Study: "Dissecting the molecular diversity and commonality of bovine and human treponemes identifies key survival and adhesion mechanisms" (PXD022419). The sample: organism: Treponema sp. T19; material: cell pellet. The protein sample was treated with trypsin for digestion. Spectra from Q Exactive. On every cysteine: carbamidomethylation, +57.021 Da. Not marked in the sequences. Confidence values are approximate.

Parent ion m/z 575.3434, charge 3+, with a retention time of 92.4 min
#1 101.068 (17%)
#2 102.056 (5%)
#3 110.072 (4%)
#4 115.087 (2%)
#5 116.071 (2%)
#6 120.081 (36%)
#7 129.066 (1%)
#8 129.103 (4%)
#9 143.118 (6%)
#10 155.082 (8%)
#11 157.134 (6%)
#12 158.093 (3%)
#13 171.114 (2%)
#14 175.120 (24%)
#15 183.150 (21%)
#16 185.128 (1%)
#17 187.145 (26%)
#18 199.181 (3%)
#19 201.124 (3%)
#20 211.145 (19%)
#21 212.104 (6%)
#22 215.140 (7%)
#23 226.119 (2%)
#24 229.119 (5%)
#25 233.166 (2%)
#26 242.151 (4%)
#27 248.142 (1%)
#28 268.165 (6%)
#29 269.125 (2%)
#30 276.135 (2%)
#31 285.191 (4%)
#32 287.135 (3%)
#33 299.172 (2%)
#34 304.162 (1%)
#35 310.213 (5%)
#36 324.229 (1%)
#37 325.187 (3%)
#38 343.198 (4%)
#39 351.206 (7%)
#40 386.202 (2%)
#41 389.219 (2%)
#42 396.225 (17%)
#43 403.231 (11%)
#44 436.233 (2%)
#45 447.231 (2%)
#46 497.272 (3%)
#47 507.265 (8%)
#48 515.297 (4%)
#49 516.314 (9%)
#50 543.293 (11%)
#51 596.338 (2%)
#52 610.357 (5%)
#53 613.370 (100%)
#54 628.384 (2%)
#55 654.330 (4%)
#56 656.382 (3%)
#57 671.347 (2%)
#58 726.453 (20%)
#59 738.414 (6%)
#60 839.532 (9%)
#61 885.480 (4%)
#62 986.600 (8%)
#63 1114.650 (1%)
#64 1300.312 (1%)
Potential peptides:
* TLQPGLQFIIPIVER, probability 99%
Modifications: none | Intensity explained: 83% | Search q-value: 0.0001 | Protein match: Protein HflK (HMPREF9195_02293, A0AA87TE12) | Observed mass: 1723.008 Da
What each peak is:
imm. E	102.056
imm. F	120.081
int GL-CO	143.118
int PG	155.082
y1-NH3	158.093
int GL	171.114
y1	175.120
int IP-CO	183.150
a2	187.145
int VE-CO	201.124
int IP	211.145
b2	215.140
int QP	226.119
int VE	229.119
int LQ	242.151
int QF-CO	248.142
int PGL	268.165
int QF	276.135
y2-NH3	287.135
int GLQ	299.172
y2	304.162
int PIV	310.213
int IIP	324.229
b3-H2O	325.187
b3	343.198
y3-NH3	386.202
int LQF	389.219
int LQPG	396.225
y3	403.231
b5	497.272
y4	516.314
int PGLQF	543.293
y5-NH3	596.338
b6	610.357
y5	613.370
int PGLQFI	656.382
y6	726.453
b7	738.414
y7	839.532
b8	885.480
y8	986.600
y9	1114.650